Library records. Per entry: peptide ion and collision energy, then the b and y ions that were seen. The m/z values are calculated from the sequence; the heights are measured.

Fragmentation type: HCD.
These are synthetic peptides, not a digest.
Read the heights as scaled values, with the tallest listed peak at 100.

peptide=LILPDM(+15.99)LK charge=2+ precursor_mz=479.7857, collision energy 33
{147.11, 7.0%} y1
{227.18, 63.0%} b2
{260.20, 3.0%} y2
{310.16, 18.0%} y5²⁺
{340.26, 2.0%} b3
{366.70, 5.0%} y6²⁺
{407.23, 13.0%} y3
{522.26, 10.0%} y4
{619.31, 100.0%} y5
{732.40, 58.0%} y6
{845.48, 5.0%} y7

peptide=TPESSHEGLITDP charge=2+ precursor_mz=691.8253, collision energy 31
{116.07, 5.0%} y1
{199.11, 100.0%} b2
{231.10, 3.0%} y2
{328.15, 64.0%} b3
{415.18, 40.0%} b4
{502.21, 17.0%} b5
{641.30, 66.0%} y12²⁺
{881.44, 19.0%} y8
{968.47, 36.0%} y9
{1055.50, 56.0%} y10
{1184.54, 31.0%} y11
{1281.60, 4.0%} y12

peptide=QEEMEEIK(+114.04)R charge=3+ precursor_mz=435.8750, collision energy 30
{175.12, 68.0%} y1
{258.11, 17.0%} b2
{265.67, 13.0%} y3²⁺
{387.15, 22.0%} b3
{417.26, 100.0%} y2
{518.19, 11.0%} b4
{530.34, 59.0%} y3
{647.23, 10.0%} b5
{659.38, 62.0%} y4
{788.43, 37.0%} y5
{919.47, 14.0%} y6

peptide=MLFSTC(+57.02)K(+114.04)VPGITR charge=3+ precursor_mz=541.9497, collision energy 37
{175.12, 7.0%} y1
{245.13, 13.0%} b2
{272.17, 9.0%} y5²⁺
{276.17, 4.0%} y2
{389.25, 2.0%} y3
{392.20, 3.0%} b3
{446.27, 13.0%} y4
{522.78, 2.0%} y8²⁺
{543.32, 100.0%} y5
{642.39, 13.0%} y6
{884.53, 5.0%} y7
{1044.56, 3.0%} y8
{1145.61, 2.0%} y9
{1232.64, 2.0%} y10

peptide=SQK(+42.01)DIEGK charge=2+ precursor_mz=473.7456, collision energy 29
{147.11, 14.0%} y1
{204.13, 50.0%} y2
{216.10, 40.0%} b2
{333.18, 20.0%} y3
{366.20, 5.0%} y6²⁺
{386.20, 11.0%} b3
{430.23, 8.0%} y7²⁺
{446.26, 21.0%} y4
{501.23, 7.0%} b4
{561.29, 46.0%} y5
{614.31, 3.0%} b5
{731.39, 100.0%} y6
{743.36, 1.0%} b6
{859.45, 1.0%} y7

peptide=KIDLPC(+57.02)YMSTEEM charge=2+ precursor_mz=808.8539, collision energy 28
{150.06, 64.6%} y1
{242.19, 5.1%} b2
{279.10, 30.4%} y2
{357.21, 16.5%} b3
{364.19, 3.8%} b6²⁺
{408.14, 11.4%} y3
{445.73, 8.9%} b7²⁺
{470.30, 100.0%} b4
{509.19, 6.3%} y4
{511.25, 7.6%} b8²⁺
{554.76, 5.1%} b9²⁺
{567.35, 6.3%} b5
{596.22, 6.3%} y5
{605.29, 2.5%} b10²⁺
{669.81, 7.6%} b11²⁺
{727.26, 6.3%} y6
{727.38, 20.3%} b6
{734.33, 7.6%} b12²⁺
{890.44, 39.2%} b7
{1021.48, 55.7%} b8
{1108.52, 25.3%} b9
{1147.41, 30.4%} y9
{1209.56, 19.0%} b10
{1338.61, 30.4%} b11
{1467.65, 6.3%} b12

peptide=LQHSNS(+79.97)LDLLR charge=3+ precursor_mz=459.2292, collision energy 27
{175.12, 14.0%} y1
{201.15, 3.0%} y3²⁺
{242.15, 4.0%} b2
{288.20, 20.0%} y2
{290.65, 3.0%} b5²⁺
{379.21, 4.0%} b3
{401.29, 38.0%} y3
{466.24, 2.0%} b4
{516.31, 100.0%} y4
{580.28, 6.0%} b5
{629.40, 7.0%} y5
{975.39, 2.0%} b8

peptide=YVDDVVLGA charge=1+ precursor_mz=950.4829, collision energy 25
{260.16, 3.0%} y3
{263.14, 9.0%} b2
{359.23, 5.0%} y4
{378.17, 10.0%} b3
{458.30, 2.0%} y5
{493.19, 53.0%} b4
{592.26, 100.0%} b5
{691.33, 75.0%} b6
{804.41, 32.0%} b7
{861.44, 10.0%} b8